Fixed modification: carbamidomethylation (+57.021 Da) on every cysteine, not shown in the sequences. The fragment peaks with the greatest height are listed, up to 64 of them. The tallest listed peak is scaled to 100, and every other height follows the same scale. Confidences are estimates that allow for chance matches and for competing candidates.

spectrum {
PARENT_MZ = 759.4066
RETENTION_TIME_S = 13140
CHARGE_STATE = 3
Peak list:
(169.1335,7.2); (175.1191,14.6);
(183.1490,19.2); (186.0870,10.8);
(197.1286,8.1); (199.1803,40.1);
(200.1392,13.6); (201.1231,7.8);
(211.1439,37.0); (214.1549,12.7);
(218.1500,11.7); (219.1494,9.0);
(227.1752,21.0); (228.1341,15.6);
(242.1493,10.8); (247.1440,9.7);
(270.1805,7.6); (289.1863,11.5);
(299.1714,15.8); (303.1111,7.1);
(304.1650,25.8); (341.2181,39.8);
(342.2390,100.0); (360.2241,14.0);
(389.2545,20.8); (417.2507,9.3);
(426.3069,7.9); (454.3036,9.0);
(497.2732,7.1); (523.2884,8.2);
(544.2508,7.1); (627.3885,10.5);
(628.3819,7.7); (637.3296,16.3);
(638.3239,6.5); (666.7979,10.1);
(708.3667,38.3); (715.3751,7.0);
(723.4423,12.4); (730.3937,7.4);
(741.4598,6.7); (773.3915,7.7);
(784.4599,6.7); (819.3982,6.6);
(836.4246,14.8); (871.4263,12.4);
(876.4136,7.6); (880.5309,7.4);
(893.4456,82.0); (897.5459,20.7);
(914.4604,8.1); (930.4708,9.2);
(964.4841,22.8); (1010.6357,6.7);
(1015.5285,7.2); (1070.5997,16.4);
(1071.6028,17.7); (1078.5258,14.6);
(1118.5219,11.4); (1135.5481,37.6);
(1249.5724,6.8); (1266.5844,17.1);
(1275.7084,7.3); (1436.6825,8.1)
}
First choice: IINITSVVGLMGNAGQANYAAAK (99%)
Modified residues: none
Formula: C99H166N28O31S
Theoretical neutral mass: 2275.1995 Da
Error: -0.7 ppm
Intensity explained: 53%
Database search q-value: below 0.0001
Assignments: [(186.0870, "NA internal"), (199.1803, "a2"), (200.1392, "y2-H2O"), (201.1231, "y2-NH3"), (218.1500, "y2"), (227.1752, "b2"), (228.1341, "IN internal"), (270.1805, "VGL internal"), (289.1863, "y3"), (303.1111, "MGN internal"), (341.2181, "b3"), (360.2241, "y4"), (426.3069, "a4"), (454.3036, "b4"), (523.2884, "y5"), (637.3296, "y6"), (708.3667, "y7"), (723.4423, "b7-H2O"), (819.3982, "y8-NH3"), (836.4246, "y8"), (876.4136, "y9-NH3"), (893.4456, "y9"), (897.5459, "b9"), (964.4841, "y10"), (1078.5258, "y11"), (1118.5219, "y12-NH3"), (1135.5481, "y12"), (1249.5724, "y13-NH3"), (1266.5844, "y13"), (1436.6825, "y15")]

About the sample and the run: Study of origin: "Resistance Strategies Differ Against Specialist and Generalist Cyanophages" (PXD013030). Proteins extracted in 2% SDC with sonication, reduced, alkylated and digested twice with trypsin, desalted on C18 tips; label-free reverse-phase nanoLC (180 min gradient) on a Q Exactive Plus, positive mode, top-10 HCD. The digesting enzyme was trypsin. Peptides were fragmented with HCD.